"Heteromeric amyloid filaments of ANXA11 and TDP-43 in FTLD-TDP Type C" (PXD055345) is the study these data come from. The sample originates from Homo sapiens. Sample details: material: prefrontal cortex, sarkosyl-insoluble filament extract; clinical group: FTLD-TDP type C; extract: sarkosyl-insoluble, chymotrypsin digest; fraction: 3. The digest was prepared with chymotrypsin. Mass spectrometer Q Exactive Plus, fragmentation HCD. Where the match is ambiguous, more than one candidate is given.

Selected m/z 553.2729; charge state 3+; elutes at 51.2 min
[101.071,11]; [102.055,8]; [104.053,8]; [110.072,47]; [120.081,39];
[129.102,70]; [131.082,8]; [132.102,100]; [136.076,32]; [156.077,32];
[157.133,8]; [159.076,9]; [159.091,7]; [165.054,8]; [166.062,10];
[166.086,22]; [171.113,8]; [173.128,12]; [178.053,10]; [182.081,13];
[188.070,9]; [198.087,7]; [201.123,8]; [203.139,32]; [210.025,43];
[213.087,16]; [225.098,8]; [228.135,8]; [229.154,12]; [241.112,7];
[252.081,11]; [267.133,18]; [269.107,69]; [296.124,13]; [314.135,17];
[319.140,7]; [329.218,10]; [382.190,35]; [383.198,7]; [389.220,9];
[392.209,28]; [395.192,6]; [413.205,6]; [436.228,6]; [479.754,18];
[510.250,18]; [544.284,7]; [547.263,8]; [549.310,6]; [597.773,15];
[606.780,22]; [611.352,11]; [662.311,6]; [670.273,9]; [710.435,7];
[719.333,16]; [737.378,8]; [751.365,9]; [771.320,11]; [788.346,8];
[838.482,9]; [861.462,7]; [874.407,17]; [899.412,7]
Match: MHIQC[Carbamidomethyl]TKPDTVGSAL
Chance of being right: 0.99
PTMs: carbamidomethylation on C5; Error: +0.3 ppm; Matched intensity: 42%; Cleavages seen: 9 of 14; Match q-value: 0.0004; Source protein: Epoxide hydrolase 1 (EPHX1, P07099)
Interpreted peaks: 101.071 Q immonium | 104.053 M immonium | 110.072 H immonium | 132.102 y1+ | 203.139 y2+ | 241.112 a2+ | 269.107 b2+ | 296.124 int PDT-H2O | 314.135 int PDT | 382.190 b3+ | 413.205 int PDTV | 510.250 b4+ | 547.263 parent-H2O+++ | 597.773 b10-H2O++ | 606.780 b10++ | 670.273 b5+ | 719.333 b13-H2O++ | 771.320 b6+ | 899.412 b7+
Likely also present: KLSPGQVQTF, charge 2, m/z 552.81; its peaks: 166.086 y1+ | 267.133 y2+ | 329.218 b3+ | 395.192 y3+ | 611.352 b6+ | 838.482 b8+